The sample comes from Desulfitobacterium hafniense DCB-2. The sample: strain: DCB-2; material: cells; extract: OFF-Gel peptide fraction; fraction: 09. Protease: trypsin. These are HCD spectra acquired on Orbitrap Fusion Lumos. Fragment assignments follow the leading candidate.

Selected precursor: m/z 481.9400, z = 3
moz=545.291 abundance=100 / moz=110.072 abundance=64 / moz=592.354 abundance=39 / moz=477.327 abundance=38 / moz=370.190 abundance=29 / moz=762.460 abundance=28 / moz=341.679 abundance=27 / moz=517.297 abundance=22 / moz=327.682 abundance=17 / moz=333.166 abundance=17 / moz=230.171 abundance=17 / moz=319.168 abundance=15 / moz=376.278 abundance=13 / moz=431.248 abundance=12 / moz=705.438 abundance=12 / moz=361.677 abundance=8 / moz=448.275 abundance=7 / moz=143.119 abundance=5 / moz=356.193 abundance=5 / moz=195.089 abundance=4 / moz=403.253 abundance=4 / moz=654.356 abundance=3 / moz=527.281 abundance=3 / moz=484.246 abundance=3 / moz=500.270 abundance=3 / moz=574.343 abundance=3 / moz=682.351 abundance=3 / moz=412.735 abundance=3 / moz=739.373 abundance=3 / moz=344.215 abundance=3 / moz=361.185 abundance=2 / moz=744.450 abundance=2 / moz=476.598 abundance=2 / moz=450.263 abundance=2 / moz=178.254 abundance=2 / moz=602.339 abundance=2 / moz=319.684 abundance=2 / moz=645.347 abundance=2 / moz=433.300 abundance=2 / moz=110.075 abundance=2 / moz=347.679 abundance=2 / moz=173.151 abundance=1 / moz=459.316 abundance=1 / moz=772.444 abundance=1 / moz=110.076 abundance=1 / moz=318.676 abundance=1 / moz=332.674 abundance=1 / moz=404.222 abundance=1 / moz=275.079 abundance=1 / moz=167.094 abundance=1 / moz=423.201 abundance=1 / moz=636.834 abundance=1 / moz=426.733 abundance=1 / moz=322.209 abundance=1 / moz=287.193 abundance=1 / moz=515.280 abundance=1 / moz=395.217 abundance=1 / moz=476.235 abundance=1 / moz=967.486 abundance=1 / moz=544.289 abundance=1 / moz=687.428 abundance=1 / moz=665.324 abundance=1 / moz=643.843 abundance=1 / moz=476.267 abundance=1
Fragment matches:
- 376.278: y1
- 477.327: y2
- 592.354: y3
- 705.438: y4
- 762.460: y5
- 450.263: y6++
- 287.193: b1
- 344.215: b2
- 431.248: b3
- 545.291: b4
- 682.351: b5
- 341.679: b5++
- 739.373: b6
- 370.190: b6++
- 426.733: b7++
- 967.486: b8
- 484.246: b8++
- 459.316: y2-H2O
- 574.343: y3-H2O
- 687.428: y4-H2O
- 744.450: y5-H2O
- 527.281: b4-H2O
- 665.324: b5-NH3
- 332.674: b5-H2O++
- 333.166: b5-NH3++
- 361.185: b6-H2O++
- 361.677: b6-NH3++
- 403.253: a3
- 517.297: a4
- 654.356: a5
- 476.267: prec-NH3+++
- 167.094: internal HG-CO
- 195.089: internal HG
- 423.201: internal HGID
- 110.072: immonium H
- 230.171: cleaved tag
Sequence: [TMT6plex]-GGSNHGIDTK[TMT6plex]
Est. probability: 0.99
Alternative assignments: nothing close
Mods: a TMT 6/10/11-plex tag on the N-terminus and a TMT 6/10/11-plex tag on K10; Monoisotopic mass: 1442.7883 Da; Share of listed intensity explained: 85%; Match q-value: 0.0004; Protein match: Fumarate reductase/succinate dehydrogenase flavoprotein domain protein (Dhaf_1779, B8FQD5); Residues: 111-120; Species: Desulfitobacterium hafniense; Neutral mass: 1442.798 Da